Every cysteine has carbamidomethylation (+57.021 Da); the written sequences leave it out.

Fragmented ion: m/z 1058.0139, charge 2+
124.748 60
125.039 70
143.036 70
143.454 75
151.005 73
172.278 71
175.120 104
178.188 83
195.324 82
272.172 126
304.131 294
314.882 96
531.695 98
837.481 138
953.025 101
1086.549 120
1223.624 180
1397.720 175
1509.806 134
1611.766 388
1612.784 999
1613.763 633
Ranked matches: {"VGM[Oxidation]VTPSDDLCSPAIAVNPR": "90%"}
Modified residues: oxidation on M3
Chemical formula: C88H147N25O31S2
Precursor mass error: -0.2 ppm
Matched intensity: 25%
Cleavages seen: 5 of 19
Observed mass: 2114.013 Da
Residues whose order the peaks leave open: V1-M3, V4-T5, P6-S12, P13-N18
Peak assignments:
175.120,y1
272.172,y2
304.131,b3
837.481,y8
1611.766,y15

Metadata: The study covers Spodoptera frugiperda and Trichoplusia ni. The sample: strain: High Five; material: cells; extract: tryptic peptides, high pH reversed-phase prefractionated; method: MaxQuant Andromeda peak list, HCD FTMS. Digestion of the proteins employed trypsin. The peak lists were processed by MaxQuant, which moves fragments of known charge to their 1+ m/z.